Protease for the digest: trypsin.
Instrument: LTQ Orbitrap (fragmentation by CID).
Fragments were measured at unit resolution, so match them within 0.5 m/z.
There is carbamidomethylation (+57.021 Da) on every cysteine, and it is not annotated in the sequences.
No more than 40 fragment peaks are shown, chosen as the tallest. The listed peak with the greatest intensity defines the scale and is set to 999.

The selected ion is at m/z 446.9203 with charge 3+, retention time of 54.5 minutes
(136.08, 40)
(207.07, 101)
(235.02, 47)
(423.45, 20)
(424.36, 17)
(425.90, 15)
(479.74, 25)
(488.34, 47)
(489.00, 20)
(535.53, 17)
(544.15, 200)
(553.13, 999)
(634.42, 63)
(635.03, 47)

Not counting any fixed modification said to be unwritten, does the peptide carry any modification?
Modifications to report: none.

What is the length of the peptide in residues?
11 residues.

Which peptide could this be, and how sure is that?
AYEQAQLIFKK - 99%

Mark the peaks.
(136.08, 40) Imm-Y
(207.07, 101) a2
(235.02, 47) b2
(423.45, 20) y10^3
(424.36, 17) none
(425.90, 15) none
(479.74, 25) none
(488.34, 47) y8^2
(489.00, 20) none
(535.53, 17) none
(544.15, 200) y9-H2O^2
(553.13, 999) y9^2
(634.42, 63) y10^2
(635.03, 47) none

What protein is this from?
DppA protein (dppA, Q9AE45, Rhizobium leguminosarum), residues 481 to 491; it is shared, with other genes numbering 2.

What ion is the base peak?
m/z: 553.13 | Ion: y9^2 | Description: the last 9 residues (EQAQLIFKK), charge 2+